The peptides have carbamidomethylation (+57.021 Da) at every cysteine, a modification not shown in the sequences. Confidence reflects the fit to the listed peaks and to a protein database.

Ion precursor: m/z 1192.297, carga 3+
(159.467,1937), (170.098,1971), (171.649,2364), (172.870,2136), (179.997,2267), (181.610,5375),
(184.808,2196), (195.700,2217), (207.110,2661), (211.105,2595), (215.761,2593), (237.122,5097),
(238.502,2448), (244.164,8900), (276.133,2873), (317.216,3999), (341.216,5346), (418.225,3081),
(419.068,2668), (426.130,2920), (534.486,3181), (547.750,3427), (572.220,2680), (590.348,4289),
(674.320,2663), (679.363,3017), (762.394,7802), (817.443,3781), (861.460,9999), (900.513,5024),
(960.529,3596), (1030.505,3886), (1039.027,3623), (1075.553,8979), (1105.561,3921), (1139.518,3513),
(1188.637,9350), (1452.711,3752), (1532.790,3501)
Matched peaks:
317.216  y3
590.348  y6
679.363  b13 2+
762.394  y8
861.460  y9
900.513  b8
960.529  y10
1075.553  y11
1188.637  y12
Suggested sequence: ALPVLDKYAESIGLAFQVQDDILDVVGDTATLGK (prob. 90%)
Molecular formula: C161H260N38O53
Monoisotopic mass: 3573.8818 Da
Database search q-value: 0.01
Observed mass: 3573.869 Da
Residues whose order the peaks leave open: A1-Y8, A9-G13, L14-I22, G27-D28, T29-T31, L32-K34

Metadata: Digestion enzyme: trypsin. Note that the data were acquired on Orbitrap Fusion Lumos with HCD fragmentation.